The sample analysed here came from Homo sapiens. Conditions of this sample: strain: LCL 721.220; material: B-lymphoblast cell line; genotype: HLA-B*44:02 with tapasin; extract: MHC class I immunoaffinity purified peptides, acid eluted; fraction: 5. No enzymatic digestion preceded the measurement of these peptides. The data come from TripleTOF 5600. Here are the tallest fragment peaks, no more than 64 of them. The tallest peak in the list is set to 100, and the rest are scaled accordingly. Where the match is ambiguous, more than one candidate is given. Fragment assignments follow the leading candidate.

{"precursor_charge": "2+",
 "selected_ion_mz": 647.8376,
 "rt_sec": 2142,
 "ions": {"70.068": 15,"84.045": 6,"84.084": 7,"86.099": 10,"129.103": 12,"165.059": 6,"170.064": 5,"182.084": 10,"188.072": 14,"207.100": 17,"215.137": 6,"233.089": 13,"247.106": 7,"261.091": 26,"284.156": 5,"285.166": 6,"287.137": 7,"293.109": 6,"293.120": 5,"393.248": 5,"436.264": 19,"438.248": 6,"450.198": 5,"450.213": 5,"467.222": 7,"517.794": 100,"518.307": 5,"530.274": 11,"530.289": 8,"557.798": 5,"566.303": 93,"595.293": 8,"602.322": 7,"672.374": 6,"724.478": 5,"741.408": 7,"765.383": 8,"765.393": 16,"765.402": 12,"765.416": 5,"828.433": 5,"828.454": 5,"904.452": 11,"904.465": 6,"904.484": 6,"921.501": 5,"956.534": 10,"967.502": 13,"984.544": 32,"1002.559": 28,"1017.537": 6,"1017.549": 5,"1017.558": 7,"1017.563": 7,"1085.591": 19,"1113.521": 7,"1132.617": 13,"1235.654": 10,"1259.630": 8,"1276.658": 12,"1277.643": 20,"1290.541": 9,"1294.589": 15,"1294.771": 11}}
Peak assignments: 182.084 [y1 +Y] | 467.222 [y3 +RE] | 595.293 [y4 +Q] | 765.393 [y6 +GL] | 921.501 [y7 +R] | 517.794 [y8++ +L] | 261.091 [b2 +ME] | 530.274 [b4 +LR] | 828.433 [b7 +GLQ] | 984.544 [b8 +R] | 293.109 [y2-H2O] | 450.198 [y3-NH3] | 904.465 [y7-NH3] | 1017.549 [y8-NH3] | 967.502 [b8-NH3] | 84.045 [immonium E-H2O] | 86.099 [immonium L/I]
Peptide matches:
#1 MELRGLQREY	99%
PTMs: none
Theoretical neutral mass: 1293.6500 Da
Share of listed intensity explained: 34%
Taxon: Homo sapiens
Order taken from the database: M1-E2, G5-L6